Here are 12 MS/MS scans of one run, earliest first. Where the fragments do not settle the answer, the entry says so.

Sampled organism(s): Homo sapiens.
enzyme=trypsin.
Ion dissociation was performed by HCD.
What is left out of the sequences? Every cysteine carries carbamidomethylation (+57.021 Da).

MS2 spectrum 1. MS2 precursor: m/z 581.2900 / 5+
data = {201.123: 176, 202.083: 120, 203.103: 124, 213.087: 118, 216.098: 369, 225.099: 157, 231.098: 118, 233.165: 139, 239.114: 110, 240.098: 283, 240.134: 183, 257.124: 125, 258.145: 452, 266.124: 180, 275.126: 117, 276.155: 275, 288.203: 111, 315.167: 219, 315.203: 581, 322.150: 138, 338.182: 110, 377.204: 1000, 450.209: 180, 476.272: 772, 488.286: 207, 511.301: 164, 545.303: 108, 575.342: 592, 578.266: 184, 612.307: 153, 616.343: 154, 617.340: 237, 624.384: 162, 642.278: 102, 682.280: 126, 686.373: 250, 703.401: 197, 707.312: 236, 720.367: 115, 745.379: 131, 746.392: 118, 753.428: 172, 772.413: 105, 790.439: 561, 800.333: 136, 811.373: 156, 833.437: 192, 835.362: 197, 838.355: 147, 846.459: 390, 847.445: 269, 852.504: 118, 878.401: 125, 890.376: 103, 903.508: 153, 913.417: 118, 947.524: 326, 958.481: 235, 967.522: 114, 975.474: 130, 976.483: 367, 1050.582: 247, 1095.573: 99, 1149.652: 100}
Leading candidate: MPSHQGAEQQQQQHHVFISQVVTEK selected as M+1
Match probability: 90%
Explained intensity: 41%
Bond coverage: 10 of 24
Stretches of unproven order: M1-E8, Q9-H15, E24-K25
Labelled peaks: y2 276.155, y3 377.204, y4 476.272, y5 575.342, y6 703.401, y7 790.439, y8 903.508, y9 1050.582, y10 1149.652, b8 838.355, y2-18 258.145, y6-17 686.373, y7-18 772.413, int QGA 257.124, int SQV 315.167, int PSH 322.150, int PSHQ 450.209, int PSHQGA 578.266

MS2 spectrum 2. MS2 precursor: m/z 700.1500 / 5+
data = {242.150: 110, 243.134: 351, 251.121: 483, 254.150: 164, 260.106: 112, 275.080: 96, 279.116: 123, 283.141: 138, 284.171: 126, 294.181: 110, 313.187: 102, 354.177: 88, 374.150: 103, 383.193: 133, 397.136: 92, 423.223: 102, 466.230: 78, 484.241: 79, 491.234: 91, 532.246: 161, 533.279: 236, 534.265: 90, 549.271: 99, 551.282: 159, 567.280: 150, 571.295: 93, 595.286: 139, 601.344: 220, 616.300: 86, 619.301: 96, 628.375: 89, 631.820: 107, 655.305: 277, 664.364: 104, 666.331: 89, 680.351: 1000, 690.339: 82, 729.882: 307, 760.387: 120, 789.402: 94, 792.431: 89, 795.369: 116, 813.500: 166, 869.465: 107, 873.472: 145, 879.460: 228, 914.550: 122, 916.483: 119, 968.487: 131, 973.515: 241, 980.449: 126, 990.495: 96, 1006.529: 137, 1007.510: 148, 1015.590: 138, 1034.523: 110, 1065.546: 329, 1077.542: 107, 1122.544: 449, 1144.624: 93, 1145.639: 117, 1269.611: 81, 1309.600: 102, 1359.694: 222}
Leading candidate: IEPSSSHVAEGQTLDLNCVVPGQAHAQVTWHK selected as M+1
Match probability: 90%
Explained intensity: 32%
Bond coverage: 9 of 31
Stretches of unproven order: I1-E2, P3-V19, G22-Q23, A26-V28, T29-W30, H31-K32
Labelled peaks: y2 284.171, y4 571.295, y7 869.465, y8 1006.529, y9 1077.542, y11^2 631.820, y12 1359.694, y12^2 680.351, y13^2 729.882, b2 243.134, int VPG 254.150, int PGQ 283.141, int PGQA 354.177, int NCV 374.150, int PGQAH 491.234, int PSSSHV 595.286

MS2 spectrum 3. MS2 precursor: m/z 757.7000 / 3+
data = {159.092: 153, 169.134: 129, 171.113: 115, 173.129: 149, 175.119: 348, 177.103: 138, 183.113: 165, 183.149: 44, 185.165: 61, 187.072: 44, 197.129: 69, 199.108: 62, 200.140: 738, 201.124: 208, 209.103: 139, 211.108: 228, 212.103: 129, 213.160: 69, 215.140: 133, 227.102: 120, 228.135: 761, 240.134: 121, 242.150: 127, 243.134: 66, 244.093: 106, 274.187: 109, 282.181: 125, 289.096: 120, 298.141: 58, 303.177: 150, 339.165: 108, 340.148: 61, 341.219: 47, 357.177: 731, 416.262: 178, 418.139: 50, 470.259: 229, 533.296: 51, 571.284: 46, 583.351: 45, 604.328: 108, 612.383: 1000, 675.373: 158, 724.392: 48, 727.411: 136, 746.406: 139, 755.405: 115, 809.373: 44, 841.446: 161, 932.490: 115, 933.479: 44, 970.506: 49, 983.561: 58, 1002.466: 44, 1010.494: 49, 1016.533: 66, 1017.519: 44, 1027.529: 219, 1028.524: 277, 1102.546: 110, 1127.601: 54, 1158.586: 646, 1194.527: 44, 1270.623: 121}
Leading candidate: NIELICQENEGENDPVLQR selected as M+1
Match probability: 90%
Explained intensity: 64%
Bond coverage: 13 of 18
Stretches of unproven order: N1-I2, C6-E8, N9-E10, P15-V16
Labelled peaks: y1 175.119, y2 303.177, y3 416.262, y5 612.383, y6 727.411, y7 841.446, y8 970.506, y9 1027.529, y11 1270.623, b2 228.135, b3 357.177, b4 470.259, b5 583.351, y9-17 1010.494, b2-17 211.108, b3-18 339.165, b3-17 340.148, a2 200.140, int PV-28 169.134, int VL-28 185.165, int EG 187.072, int PV 197.129, int VL 213.160, int IE-28 215.140, int LQ 242.150, int IE 243.134, int EN 244.093, int CQ 289.096, int VLQ 341.219, int CQE 418.139, y9+i 1028.524

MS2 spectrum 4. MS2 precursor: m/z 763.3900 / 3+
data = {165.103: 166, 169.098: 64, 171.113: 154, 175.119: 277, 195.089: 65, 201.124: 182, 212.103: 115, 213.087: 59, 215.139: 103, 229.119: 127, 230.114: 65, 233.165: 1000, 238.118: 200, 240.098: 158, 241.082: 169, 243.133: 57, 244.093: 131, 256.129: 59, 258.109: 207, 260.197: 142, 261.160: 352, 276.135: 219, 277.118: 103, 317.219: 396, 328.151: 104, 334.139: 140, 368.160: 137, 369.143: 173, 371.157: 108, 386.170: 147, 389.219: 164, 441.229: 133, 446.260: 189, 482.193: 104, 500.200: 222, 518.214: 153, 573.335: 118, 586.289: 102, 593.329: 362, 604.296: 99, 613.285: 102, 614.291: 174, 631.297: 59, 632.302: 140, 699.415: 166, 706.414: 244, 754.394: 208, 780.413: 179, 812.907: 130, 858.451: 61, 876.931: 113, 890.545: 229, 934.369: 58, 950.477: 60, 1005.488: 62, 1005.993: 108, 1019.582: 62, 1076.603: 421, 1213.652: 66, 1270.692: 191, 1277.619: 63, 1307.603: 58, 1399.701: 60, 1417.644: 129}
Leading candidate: LFQEQQNEGHGEALLFEGIK selected as M+1
Match probability: 90%
Explained intensity: 56%
Bond coverage: 13 of 19
Stretches of unproven order: L1-F2, E4-N7, A13-L14, I19-K20
Labelled peaks: y2 260.197, y3 317.219, y4 446.260, y5 593.329, y6 706.414, y8 890.545, y9 1019.582, y10 1076.603, y11 1213.652, y12 1270.692, y13 1399.701, b2 261.160, b3 389.219, y15-17^2 812.907, y16-17^2 876.931, b18-18^2 1005.488, a2 233.165, int GI 171.113, int GH 195.089, int QE-28 230.114, int QE-18 240.098, int NE 244.093, int QE 258.109, int FQ 276.135, int FE 277.118, int FEG 334.139, int QEQ 386.170, b18-18^2+i 1005.993

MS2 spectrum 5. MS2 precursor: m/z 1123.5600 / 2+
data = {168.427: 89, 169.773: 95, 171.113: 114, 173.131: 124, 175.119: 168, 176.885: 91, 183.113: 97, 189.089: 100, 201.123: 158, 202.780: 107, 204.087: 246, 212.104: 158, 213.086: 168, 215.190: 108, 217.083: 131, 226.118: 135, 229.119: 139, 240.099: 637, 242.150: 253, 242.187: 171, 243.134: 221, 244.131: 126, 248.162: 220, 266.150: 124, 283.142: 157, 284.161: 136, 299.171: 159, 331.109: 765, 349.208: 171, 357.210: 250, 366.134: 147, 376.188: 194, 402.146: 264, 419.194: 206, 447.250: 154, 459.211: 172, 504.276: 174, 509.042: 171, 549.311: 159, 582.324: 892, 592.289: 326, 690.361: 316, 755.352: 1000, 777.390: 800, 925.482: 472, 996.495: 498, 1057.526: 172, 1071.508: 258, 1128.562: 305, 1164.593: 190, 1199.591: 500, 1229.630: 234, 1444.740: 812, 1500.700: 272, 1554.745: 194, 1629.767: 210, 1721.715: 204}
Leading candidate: IKDFLQGSSCIAGIYNETTK selected as M+1
Match probability: 75%
Runners-up: IKDFLQ[+0.9840]GSSCIAGIYNETTK, 15%
Labelled peaks (top candidate): y2 248.162, y3 349.208, y5 592.289, y6 755.352, y9 996.495, y14 1500.700, b2 242.187, b3 357.210, b4 504.276, y19-18^2 1057.526, int IAG 242.150, int LQG 299.171

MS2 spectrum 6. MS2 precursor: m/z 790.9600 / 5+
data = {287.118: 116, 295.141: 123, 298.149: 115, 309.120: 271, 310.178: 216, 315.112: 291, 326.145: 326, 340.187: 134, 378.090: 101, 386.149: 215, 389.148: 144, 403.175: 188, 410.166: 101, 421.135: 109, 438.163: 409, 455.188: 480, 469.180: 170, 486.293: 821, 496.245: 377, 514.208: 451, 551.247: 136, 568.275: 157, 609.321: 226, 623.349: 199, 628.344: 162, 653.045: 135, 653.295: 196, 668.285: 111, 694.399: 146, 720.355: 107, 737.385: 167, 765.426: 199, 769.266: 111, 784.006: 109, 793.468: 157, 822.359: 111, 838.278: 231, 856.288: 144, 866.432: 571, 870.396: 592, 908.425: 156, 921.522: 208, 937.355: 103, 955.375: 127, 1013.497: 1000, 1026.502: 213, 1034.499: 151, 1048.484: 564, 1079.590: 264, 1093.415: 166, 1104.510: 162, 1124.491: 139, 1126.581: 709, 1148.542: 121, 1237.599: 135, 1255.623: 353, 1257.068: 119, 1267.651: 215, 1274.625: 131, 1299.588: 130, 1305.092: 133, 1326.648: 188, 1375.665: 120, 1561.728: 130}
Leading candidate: DLCGCYSVSSVLPGCAQPWNHGETFTCTAAHPELK selected as M+1
Match probability: 90%
Explained intensity: 36%
Bond coverage: 14 of 34
Stretches of unproven order: D1-C3, G4-Y6, S9-L12, P13-Q17, P18-H21, G22-E23, F25-T26, C27-T28, P32-K35
Labelled peaks: y4 486.293, y5 623.349, y6 694.399, y7 765.426, y9 1026.502, y11 1274.625, y12 1375.665, y14 1561.728, y18^2 1048.484, y23^2 1305.092, y23^3 870.396, b3 389.148, b6 769.266, b7 856.288, b8 955.375, b7-18 838.278, b8-18 937.355, int PGC 315.112, int PEL 340.187, int CGC 378.090, int PGCA 386.149, int PGCAQ 514.208

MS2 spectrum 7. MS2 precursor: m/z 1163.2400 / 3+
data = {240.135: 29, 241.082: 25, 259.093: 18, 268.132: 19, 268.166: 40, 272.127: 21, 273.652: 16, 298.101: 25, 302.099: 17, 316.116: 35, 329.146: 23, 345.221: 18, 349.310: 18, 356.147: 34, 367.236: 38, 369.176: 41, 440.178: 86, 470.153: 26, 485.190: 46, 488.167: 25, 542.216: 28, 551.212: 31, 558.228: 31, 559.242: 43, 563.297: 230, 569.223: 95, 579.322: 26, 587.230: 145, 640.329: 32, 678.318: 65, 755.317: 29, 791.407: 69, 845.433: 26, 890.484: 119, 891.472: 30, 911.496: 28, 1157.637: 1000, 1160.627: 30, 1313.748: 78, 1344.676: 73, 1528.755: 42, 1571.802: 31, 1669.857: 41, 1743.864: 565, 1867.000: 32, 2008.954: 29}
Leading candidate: DSKAYYHLLEQ[+0.9840]VAPKGDEEGVPAVVIDMSGLR
Match probability: 45%
Runners-up: DSKAYYHLLEQVAPKGDEEGVPAVVIDMSGLR selected as M+1, 45%
Labelled peaks (top candidate): y3 345.221, y5 563.297, y6 678.318, y7 791.407, y8 890.484, y11 1157.637, y11^2 579.322, y15 1571.802, y17 1743.864, b28^2 1528.755, b6-17^2 356.147, int EQ[+0.9840]-18 241.082, int EQ[+0.9840] 259.093, int VAP 268.166, int GDE 302.099, int EEG 316.116, int VPAV 367.236

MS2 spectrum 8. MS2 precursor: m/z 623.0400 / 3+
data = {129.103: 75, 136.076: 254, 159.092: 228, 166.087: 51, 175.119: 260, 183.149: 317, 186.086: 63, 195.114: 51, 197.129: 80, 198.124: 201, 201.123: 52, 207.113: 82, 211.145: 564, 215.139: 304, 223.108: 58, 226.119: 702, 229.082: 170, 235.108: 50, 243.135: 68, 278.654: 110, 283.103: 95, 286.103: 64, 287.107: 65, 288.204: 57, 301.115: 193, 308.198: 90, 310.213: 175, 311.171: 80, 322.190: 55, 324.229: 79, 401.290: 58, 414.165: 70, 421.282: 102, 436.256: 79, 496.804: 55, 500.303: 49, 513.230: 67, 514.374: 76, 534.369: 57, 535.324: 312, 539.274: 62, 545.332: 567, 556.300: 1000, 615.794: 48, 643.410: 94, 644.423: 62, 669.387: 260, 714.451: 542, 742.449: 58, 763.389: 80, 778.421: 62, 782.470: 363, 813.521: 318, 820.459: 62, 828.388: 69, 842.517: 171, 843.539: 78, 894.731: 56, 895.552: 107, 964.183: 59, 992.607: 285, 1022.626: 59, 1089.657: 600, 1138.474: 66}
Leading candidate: ELPQPLVPPLLLPHFR selected as M+1
Match probability: 90%
Explained intensity: 46%
Bond coverage: 9 of 15
Stretches of unproven order: E1-L2, P3-V7, P13-H14
Labelled peaks: y1 175.119, y2 322.190, y4 556.300, y4^2 278.654, y5 669.387, y6 782.470, y7 895.552, y8 992.607, y8^2 496.804, y9 1089.657, y9^2 545.332, b2 243.135, y4-17 539.274, a2 215.139, int PPL 308.198, int PLV 310.213, int PLL 324.229, int PPLL 421.282, int LPQP 436.256, int PPLLL 534.369, int PQPLV 535.324

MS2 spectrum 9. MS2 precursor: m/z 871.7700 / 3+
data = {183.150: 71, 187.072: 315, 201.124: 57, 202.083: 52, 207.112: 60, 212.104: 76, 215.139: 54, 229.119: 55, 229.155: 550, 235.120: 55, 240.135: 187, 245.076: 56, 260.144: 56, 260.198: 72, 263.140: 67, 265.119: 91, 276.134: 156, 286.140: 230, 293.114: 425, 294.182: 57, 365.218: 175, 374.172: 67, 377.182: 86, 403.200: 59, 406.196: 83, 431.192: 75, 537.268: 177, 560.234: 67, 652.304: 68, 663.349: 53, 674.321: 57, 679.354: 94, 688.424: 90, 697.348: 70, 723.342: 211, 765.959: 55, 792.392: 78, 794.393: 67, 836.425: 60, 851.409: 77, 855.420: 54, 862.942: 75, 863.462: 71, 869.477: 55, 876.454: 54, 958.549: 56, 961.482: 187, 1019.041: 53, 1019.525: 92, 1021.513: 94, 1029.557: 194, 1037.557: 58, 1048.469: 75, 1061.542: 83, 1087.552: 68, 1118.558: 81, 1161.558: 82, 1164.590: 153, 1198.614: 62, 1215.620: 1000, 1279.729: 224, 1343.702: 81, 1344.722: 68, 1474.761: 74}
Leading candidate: EGVYELATFQMKPGGPALWGDAFK selected as M+1
Match probability: 90%
Explained intensity: 42%
Bond coverage: 13 of 23
Stretches of unproven order: E1-G2, Y4-L6, A7-Q10, G15-A17, G20-D21, F23-K24
Labelled peaks: y2 294.182, y3 365.218, y5 537.268, y6 723.342, y7 836.425, y10 1061.542, y11 1118.558, y12 1215.620, y13 1343.702, y14 1474.761, y18^2 961.482, b2 187.072, b3 286.140, y13-18^2 663.349, b4-18 431.192, b5-18 560.234, int PGG 212.104, int TFQ 377.182, int YEL 406.196

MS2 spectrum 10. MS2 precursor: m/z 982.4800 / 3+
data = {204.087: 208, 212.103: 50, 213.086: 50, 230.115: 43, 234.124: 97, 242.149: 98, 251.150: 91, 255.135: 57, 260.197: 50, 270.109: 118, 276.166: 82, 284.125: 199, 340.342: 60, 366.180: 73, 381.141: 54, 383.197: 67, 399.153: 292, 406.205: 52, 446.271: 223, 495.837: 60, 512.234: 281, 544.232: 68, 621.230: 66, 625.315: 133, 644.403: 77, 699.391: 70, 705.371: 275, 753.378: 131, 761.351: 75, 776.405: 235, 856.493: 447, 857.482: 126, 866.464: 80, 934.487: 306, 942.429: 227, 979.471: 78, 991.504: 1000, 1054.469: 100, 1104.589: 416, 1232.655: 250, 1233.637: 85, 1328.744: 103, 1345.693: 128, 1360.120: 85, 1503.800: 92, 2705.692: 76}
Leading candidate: GAASEQSETVQPGDEILQLGGTAMQGLTR selected as M+1
Match probability: 50%
Runners-up: GAASEQSETVQ[+0.9840]PGDEILQLGGTAMQGLTR, 30%; GAASEQSETVQPGDEILQ[+0.9840]LGGTAMQGLTR, 10%
Labelled peaks (top candidate): y2 276.166, y4 446.271, y6 705.371, y7 776.405, y9 934.487, y10 991.504, y11 1104.589, y12 1232.655, b6 544.232, b10-18 942.429, int AAS-18 212.103, int AAS 230.115, int LQ 242.149, int PGD 270.109, int PGDE 399.153, int PGDEI 512.234, int PGDEIL 625.315

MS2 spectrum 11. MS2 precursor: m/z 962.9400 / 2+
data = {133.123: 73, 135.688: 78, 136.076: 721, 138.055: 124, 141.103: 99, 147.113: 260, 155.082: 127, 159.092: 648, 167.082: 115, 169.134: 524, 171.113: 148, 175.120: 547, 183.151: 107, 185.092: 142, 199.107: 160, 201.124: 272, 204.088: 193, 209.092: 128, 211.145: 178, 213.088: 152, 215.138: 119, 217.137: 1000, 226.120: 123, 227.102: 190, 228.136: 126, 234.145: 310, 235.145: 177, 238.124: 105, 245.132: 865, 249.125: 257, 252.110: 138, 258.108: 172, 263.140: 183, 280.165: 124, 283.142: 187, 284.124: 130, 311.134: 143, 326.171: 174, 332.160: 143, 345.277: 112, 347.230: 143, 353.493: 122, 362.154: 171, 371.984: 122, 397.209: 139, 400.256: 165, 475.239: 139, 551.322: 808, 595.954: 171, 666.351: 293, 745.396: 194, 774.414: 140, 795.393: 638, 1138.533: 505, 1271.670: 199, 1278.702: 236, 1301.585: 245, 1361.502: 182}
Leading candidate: LMFTMYDLDEN[+0.9840]GFLSK
Match probability: 99%
Error: +1.0 ppm
Explained intensity: 46%
Bond coverage: 9 of 15
Stretches of unproven order: L1-M2, F3-M5, D7-D9, G12-F13
Labelled peaks: y1 147.113, y2 234.145, y3 347.230, y5 551.322, y6 666.351, y7 795.393, y10 1138.533, y11 1301.585, b2 245.132, b4-18 475.239, a2 217.137, int LS 201.124, int FT 249.125, imm Y 136.076

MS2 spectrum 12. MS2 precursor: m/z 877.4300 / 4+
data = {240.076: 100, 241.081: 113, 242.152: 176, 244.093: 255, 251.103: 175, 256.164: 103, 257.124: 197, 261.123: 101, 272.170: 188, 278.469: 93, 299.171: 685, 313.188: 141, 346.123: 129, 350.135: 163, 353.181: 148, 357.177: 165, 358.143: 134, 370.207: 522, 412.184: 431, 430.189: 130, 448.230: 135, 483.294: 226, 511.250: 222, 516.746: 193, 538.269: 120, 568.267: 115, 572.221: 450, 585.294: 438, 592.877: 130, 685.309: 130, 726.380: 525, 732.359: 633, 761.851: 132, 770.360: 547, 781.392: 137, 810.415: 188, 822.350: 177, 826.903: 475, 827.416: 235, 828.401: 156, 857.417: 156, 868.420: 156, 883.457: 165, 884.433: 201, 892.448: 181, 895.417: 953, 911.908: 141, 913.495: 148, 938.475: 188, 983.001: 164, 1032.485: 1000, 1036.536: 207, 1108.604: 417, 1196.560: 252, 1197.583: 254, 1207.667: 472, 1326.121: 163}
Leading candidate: INAAIQDMPESEEIAQLLSGSYIHYFHCLR selected as M+1
Match probability: 90%
Explained intensity: 64%
Bond coverage: 14 of 29
Stretches of unproven order: I1-A3, Q6-D7, P9-I14, A15-Q16, S19-I23, C28-R30
Labelled peaks: y3 448.230, y4 585.294, y5 732.359, y6 895.417, y7 1032.485, y7^2 516.746, y12^2 770.360, y13^2 826.903, y14^2 883.457, y16^2 983.001, b3 299.171, b4 370.207, b5 483.294, b7 726.380, b8 857.417, y4-17 568.267, y12-17^2 761.851, y15-18^2 938.475, b4-17 353.181, int IQ 242.152, int QD 244.093, int SY 251.103, int AAI 256.164, int NAA 257.124, int AIQ 313.188, int ESE 346.123, int IQD 357.177, int MPE 358.143, int PESEE 572.221, int PESEEI 685.309